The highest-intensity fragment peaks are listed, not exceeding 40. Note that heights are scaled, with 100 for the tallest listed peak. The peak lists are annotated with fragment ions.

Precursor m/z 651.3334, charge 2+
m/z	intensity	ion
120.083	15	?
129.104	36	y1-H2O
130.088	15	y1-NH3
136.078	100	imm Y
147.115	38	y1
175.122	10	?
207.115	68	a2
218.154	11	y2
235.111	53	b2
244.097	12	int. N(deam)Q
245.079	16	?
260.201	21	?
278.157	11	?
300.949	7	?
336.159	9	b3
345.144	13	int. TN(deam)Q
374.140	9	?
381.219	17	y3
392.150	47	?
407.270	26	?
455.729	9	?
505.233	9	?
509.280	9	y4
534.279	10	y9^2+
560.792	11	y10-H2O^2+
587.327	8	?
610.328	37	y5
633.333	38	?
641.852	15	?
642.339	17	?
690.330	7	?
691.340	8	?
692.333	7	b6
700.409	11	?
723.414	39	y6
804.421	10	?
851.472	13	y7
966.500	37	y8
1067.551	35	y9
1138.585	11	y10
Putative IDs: {"YATN(deam)QITQYAK": "very high"}
Mods: deamidation on N4
Theoretical neutral mass: 1300.6299 Da
Error: +17.1 ppm
Explained intensity: 66%
Bond coverage: 10 of 10
Precursor neutral mass: 1300.652 Da

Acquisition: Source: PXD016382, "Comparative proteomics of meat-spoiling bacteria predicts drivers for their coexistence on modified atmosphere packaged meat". Sample conditions: material: bacterial cells; medium: meat simulation medium; time: exponential growth phase. Enzyme used for proteolysis: trypsin. Spectra were recorded on Q Exactive HF-X using HCD fragmentation.